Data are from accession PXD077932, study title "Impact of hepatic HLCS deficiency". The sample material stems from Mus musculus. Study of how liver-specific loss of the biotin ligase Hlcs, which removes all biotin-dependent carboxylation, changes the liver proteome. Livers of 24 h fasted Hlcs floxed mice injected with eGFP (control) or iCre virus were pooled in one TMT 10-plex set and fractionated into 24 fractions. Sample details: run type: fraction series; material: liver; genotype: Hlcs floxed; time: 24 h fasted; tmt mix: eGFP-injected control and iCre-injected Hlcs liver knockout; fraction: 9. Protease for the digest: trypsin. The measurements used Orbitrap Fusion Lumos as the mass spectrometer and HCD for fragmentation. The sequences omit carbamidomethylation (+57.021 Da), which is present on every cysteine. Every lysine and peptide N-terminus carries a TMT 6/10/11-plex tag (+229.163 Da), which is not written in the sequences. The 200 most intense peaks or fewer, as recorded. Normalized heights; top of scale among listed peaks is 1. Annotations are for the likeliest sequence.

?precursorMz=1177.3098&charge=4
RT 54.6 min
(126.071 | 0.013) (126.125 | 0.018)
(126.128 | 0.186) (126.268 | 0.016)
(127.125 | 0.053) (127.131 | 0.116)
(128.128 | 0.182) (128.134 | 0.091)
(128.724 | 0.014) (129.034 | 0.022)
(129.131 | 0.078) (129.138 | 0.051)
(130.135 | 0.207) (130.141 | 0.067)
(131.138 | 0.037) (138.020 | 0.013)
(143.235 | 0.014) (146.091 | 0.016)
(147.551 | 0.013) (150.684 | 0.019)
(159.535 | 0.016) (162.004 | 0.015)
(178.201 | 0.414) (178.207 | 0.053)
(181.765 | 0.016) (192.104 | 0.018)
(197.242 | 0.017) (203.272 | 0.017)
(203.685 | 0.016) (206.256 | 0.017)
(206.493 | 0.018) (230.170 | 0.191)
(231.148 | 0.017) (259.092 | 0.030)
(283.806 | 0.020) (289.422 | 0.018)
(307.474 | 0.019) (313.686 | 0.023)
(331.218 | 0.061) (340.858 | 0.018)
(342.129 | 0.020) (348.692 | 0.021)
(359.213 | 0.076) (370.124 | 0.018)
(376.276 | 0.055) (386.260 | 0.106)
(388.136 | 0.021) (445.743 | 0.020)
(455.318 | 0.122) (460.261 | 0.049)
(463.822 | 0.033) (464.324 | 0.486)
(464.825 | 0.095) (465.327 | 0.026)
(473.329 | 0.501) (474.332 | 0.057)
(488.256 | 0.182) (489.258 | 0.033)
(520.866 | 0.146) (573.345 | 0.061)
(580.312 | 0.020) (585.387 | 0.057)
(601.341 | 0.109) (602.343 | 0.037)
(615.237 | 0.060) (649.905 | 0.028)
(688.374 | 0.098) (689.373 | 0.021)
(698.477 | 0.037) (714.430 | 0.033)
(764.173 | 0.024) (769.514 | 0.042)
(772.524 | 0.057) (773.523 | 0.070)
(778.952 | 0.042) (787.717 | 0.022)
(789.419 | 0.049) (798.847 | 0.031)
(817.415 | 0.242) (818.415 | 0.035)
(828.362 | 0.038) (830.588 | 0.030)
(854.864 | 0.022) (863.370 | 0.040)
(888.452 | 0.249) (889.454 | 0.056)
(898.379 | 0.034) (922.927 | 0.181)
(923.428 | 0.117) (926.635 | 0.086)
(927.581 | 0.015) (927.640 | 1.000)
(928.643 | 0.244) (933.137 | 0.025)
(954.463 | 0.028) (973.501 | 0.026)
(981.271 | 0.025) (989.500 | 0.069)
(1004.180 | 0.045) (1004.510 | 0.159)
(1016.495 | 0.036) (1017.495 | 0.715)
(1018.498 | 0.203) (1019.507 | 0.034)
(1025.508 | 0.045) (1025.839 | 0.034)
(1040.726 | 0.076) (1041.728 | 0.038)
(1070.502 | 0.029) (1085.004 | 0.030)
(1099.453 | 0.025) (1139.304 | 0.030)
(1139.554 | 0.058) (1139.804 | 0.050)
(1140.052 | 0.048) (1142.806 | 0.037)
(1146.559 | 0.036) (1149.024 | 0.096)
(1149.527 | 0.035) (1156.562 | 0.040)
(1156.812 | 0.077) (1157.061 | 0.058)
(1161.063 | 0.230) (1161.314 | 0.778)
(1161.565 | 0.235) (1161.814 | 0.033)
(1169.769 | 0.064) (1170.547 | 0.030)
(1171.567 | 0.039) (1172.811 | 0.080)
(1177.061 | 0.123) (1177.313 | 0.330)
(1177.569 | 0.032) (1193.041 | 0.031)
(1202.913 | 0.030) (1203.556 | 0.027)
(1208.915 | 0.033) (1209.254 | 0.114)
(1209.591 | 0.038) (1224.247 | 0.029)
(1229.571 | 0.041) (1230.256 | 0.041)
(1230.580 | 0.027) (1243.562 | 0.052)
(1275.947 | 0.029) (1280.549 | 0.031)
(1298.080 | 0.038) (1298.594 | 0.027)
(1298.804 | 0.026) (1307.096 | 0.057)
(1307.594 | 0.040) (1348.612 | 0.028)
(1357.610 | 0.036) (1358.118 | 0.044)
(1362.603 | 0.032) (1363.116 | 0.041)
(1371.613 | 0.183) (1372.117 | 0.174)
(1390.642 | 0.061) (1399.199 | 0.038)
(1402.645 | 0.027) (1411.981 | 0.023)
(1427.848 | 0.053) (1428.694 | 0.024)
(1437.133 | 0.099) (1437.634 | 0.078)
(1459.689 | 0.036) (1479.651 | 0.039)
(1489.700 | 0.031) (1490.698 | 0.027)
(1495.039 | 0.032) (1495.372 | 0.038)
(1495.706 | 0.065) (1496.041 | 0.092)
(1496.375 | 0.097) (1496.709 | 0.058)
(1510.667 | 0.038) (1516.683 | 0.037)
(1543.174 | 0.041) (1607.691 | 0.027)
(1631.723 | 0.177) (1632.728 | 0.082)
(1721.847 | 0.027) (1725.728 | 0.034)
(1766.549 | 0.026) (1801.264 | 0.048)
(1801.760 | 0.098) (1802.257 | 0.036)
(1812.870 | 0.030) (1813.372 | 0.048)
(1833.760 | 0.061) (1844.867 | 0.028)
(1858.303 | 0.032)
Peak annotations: 376.28 -> y1 +K, 473.33 -> y2 +P, 830.59 -> y3 +K, 927.64 -> y4 +P, 464.32 -> y4++, 1040.73 -> y5 +I, 520.87 -> y5++, 1169.77 -> y6 +E, 585.39 -> y6++, 1298.80 -> y7 +E, 649.91 -> y7++, 1427.85 -> y8 +E, 714.43 -> y8++, 778.95 -> y9++ +E, 954.46 -> y20+++, 1025.51 -> y22+++ +GR, 1230.26 -> y30+++, 359.21 -> b1 +E, 488.26 -> b2 +E, 601.34 -> b3 +I, 688.37 -> b4 +S, 817.42 -> b5 +E, 888.45 -> b6 +A, 1017.50 -> b7 +E, 1171.57 -> b9 +PG, 1459.69 -> b13, 1631.72 -> b15 +GD, 922.93 -> b17++ +GR, 1149.02 -> b21++, 1307.10 -> b24++ +STQ, 1371.61 -> b25++ +E, 1437.13 -> b26++ +M, 455.32 -> y2-H2O, 973.50 -> y12-H2O++, 1298.08 -> b24-H2O++, 1362.60 -> b25-H2O++, 331.22 -> a1, 460.26 -> a2, 573.35 -> a3, 789.42 -> a5, 989.50 -> a7, 1161.06 -> precursor-CH4SO++++, 1172.81 -> precursor-NH3++++, 1177.06 -> precursor++++, 259.09 -> internal-EE, 370.12 -> internal-EEE-H2O, 388.14 -> internal-EEE, 230.17 -> intact tag, 126.13 -> reporter, 126.13 -> reporter, 127.13 -> reporter, 127.13 -> reporter, 128.13 -> reporter, 128.13 -> reporter, 129.13 -> reporter, 129.14 -> reporter, 130.14 -> reporter, 130.14 -> reporter, 131.14 -> reporter, 464.83 -> y4++ 13C, 465.33 -> y4++ 13C2, 474.33 -> y2 13C, 489.26 -> b2 13C, 602.34 -> b3 13C, 689.37 -> b4 13C, 818.42 -> b5 13C, 889.45 -> b6 13C, 923.43 -> b17++ 13C, 928.64 -> y4 13C, 1018.50 -> b7 13C, 1019.51 -> b7 13C2, 1025.84 -> y22+++ 13C, 1041.73 -> y5 13C, 1149.53 -> b21++ 13C, 1161.31 -> precursor-CH4SO++++ 13C, 1161.57 -> precursor-CH4SO++++ 13C2, 1161.81 -> precursor-CH4SO++++ 13C3, 1177.31 -> precursor++++ 13C, 1177.57 -> precursor++++ 13C2, 1307.59 -> b24++ 13C, 1363.12 -> b25-H2O++ 13C, 1372.12 -> b25++ 13C, 1437.63 -> b26++ 13C, 1632.73 -> b15 13C
Plausible peptides: {"EEISEAEPGGGSSGDGRPPEESTQEMM(ox)EEEEEIPKPK as its M+1 isotope": 0.80, "EEISEAEPGGGSSGDGRPPEESTQEM(ox)MEEEEEIPKPK as its M+1 isotope": 0.20}
Protein: Eukaryotic peptide chain release factor GTP-binding subunit ERF3A (Gspt1, Q8R050)
Precursor neutral mass: 4705.210 Da (M+1 peak)